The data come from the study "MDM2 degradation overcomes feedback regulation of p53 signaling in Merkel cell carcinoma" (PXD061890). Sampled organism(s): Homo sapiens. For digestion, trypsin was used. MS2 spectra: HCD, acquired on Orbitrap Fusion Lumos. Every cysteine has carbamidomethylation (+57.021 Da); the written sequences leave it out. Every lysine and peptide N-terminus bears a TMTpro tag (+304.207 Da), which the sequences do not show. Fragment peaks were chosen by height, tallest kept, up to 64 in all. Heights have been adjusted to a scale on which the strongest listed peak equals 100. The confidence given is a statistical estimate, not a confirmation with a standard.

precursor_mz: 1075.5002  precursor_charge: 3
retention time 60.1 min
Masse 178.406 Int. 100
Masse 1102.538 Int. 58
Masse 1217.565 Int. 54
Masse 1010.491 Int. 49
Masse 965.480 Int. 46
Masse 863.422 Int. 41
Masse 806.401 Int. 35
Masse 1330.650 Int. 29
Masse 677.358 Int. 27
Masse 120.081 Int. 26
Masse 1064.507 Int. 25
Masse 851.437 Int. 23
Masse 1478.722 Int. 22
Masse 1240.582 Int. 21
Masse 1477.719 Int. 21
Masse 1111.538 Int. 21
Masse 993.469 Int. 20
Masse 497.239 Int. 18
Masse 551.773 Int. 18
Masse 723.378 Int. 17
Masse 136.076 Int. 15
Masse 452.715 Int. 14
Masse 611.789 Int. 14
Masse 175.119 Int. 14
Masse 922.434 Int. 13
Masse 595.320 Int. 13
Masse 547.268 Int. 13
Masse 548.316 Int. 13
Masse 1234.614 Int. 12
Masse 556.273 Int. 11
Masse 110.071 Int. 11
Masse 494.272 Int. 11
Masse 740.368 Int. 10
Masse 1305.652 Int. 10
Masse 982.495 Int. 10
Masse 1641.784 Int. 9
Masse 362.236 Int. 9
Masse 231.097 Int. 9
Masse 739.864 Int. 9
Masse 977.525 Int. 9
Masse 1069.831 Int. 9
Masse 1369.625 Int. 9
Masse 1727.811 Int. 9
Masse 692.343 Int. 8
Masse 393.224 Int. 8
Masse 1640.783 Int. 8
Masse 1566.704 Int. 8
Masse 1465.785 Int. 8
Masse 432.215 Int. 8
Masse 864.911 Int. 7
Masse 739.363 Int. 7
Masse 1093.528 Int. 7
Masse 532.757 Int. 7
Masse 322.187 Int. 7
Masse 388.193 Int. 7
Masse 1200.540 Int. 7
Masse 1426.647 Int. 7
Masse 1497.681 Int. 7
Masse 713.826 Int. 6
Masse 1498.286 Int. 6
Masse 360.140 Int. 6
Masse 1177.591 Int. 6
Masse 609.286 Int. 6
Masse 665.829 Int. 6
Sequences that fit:
  GWEEGFTEEGASYFIDHNQQTTAFR, probability 99%
Formula: C138[13C]7H203N35[15N]2O47
Calculated mass: 3223.4808 Da
Mass error: -0.6 ppm
Bonds covered: 24 of 24
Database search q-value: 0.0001
Protein's organism: Homo sapiens
Precursor neutral mass: 3223.479 Da
Order not fixed by the main ion series: none
Annotation: 175.119 = y1, 322.187 = y2, 393.224 = y3, 494.272 = y4, 595.320 = y5, 723.378 = y6, 851.437 = y7, 965.480 = y8, 1102.538 = y9, 551.773 = y9^2, 1217.565 = y10, 609.286 = y10^2, 1330.650 = y11, 665.829 = y11^2, 1477.719 = y12, 739.363 = y12^2, 1640.783 = y13, 1727.811 = y14, 362.236 = b1, 548.316 = b2, 677.358 = b3, 806.401 = b4, 863.422 = b5, 1010.491 = b6, 1111.538 = b7, 1240.582 = b8, 1369.625 = b9, 1426.647 = b10, 1497.681 = b11, 1200.540 = y10-17, 1093.528 = b7-18, 1566.704 = b12-18, 982.495 = a6, 1069.831 = precursor-17^3, 231.097 = int. TE, 360.140 = int. TEE, 110.071 = imm(H), 120.081 = imm(F), 136.076 = imm(Y), 739.864 = y12^2+i, 1478.722 = y12+i, 1641.784 = y13+i
Another precursor seems to contribute: EEETEAAIGAPPTATEGPETKPVLM(ox)ALAEGPGAEGPR (4+, m/z 1075.31): 692.343 = b3, 740.368 = y8, 922.434 = b5, 993.469 = b6, 1064.507 = b7, 1177.591 = b8, 1234.614 = b9, 1305.652 = b10